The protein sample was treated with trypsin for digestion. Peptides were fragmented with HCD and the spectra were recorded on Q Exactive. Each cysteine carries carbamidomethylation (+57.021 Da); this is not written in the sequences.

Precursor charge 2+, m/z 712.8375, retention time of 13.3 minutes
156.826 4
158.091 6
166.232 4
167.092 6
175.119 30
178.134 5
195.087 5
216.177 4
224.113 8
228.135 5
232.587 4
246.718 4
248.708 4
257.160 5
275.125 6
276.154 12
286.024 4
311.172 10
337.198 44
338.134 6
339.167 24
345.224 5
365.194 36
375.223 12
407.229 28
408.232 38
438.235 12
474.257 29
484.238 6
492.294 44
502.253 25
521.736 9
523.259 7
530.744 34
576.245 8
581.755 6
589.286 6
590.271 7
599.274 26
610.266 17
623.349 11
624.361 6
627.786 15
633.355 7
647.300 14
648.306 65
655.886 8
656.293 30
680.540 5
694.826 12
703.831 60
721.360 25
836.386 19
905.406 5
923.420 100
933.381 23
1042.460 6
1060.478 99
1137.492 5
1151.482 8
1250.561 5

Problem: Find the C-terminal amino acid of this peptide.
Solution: Arginine [R].

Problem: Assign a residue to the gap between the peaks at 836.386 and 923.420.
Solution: With a residue mass of 87.032, serine (S) matches the gap of 87.034.

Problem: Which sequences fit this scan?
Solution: IGGHHSDNDFAVR
Assignment confidence: high

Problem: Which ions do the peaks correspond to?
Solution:
mz,ion
158.091,y(1)-NH3
167.092,int(GH-CO)
175.119,y(1)
195.087,int(GH)
228.135,b(3)
257.160,y(2)-NH3
275.125,int(HH)
337.198,a(4)
345.224,y(3)
365.194,b(4)
474.257,a(5)
484.238,b(5)-H2O
492.294,y(4)
502.253,b(5)
521.736,y(9)-H2O++
530.744,y(9)++
576.245,b(11)++
589.286,b(6)
590.271,y(10)-H2O++
599.274,y(10)++
627.786,y(11)++
647.300,y(12)-H2O++
656.293,y(12)++
703.831,p-H2O++
721.360,y(6)
836.386,y(7)
905.406,y(8)-H2O
923.420,y(8)
933.381,b(9)
1042.460,y(9)-H2O
1060.478,y(9)
1151.482,b(11)
1250.561,b(12)

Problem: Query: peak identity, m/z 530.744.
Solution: At m/z 530.744: y(9)++, corresponding to the last 9 residues (HSDNDFAVR), charge 2+.

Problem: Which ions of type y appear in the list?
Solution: y1, y3, y4, y6, y7, y8, y9, y10, y11 and y12.